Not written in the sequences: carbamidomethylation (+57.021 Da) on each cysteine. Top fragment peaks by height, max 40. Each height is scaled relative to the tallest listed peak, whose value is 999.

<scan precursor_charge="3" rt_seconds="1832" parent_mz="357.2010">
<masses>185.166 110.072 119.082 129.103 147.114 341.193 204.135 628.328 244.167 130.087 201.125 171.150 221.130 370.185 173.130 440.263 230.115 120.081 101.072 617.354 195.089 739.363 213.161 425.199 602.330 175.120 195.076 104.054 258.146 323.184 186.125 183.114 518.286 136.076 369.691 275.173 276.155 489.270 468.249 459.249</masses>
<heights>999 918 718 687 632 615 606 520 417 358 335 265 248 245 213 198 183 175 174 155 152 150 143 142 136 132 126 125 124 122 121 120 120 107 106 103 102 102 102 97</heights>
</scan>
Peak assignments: 147.114 is y1 +K; 204.135 is y2 +G; 341.193 is y3 +H; 440.263 is y4 +V; 628.328 is y6 +GM; 213.161 is b2 +LV; 129.103 is y1-H2O; 130.087 is y1-NH3; 186.125 is y2-H2O; 323.184 is y3-H2O; 739.363 is y7-NH3; 370.185 is y7-NH3++; 185.166 is a2; 173.130 is int. VT-CO; 183.114 is int. VT-H2O; 195.089 is int. HG; 201.125 is int. VT; 230.115 is int. TQ; 425.199 is int. GMVH; 101.072 is Q immonium; 104.054 is M immonium; 110.072 is H immonium
Assignment: LVTQGMVHGK, very strong
PTMs: none
Precursor mass error: +5.8 ppm
Share of listed intensity explained: 70%
Backbone bonds with an ion: 6 of 9
Organism: Candida albicans
Neutral mass: 1068.581 Da
Residues the ladder does not order: L1-V2, T3-Q4, G5-M6

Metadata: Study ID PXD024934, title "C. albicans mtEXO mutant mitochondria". The biological material was derived from Candida albicans. The sample: material: isolated mitochondria; extract: FASP trypsin digest. Protease for the digest: trypsin. Data were collected with HCD fragmentation on LTQ Orbitrap Elite.